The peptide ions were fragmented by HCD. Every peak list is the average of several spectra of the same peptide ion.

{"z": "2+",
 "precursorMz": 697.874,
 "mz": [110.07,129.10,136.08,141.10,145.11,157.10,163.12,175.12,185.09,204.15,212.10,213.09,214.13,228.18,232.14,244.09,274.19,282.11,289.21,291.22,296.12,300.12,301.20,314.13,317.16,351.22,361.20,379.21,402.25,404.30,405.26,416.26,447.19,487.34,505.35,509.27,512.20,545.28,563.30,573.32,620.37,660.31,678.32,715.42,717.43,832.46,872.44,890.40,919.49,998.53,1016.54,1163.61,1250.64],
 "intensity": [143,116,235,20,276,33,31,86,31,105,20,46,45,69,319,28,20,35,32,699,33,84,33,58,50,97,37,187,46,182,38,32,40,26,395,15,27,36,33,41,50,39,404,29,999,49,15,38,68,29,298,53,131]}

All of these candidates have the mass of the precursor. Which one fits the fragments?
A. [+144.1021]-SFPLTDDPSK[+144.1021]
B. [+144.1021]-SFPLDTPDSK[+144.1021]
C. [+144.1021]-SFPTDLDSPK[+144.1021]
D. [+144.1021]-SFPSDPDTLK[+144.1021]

D, namely [+144.1021]-SFPSDPDTLK[+144.1021].

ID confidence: confident
Matched peaks: {"intact tag": 145.11, "internal PS-CO": 157.10, "internal PS": 185.09, "a1": 204.15, "internal DP": 213.09, "b1": 232.14, "y1-NH3": 274.19, "internal PSD-H2O": 282.11, "y1": 291.22, "internal PDT-H2O": 296.12, "internal PSD": 300.12, "internal PDT": 314.13, "a2": 351.22, "b2-H2O": 361.20, "b2": 379.21, "y2": 404.30, "internal FPSD": 447.19, "y3-H2O": 487.34, "y3": 505.35, "internal PSDPD": 512.20, "b4-H2O": 545.28, "b4": 563.30, "y4": 620.37, "b5-H2O": 660.31, "b5": 678.32, "y5": 717.43, "y6": 832.46, "b7": 890.40, "y7": 919.49, "y8-H2O": 998.53, "y8": 1016.54, "y9": 1163.61}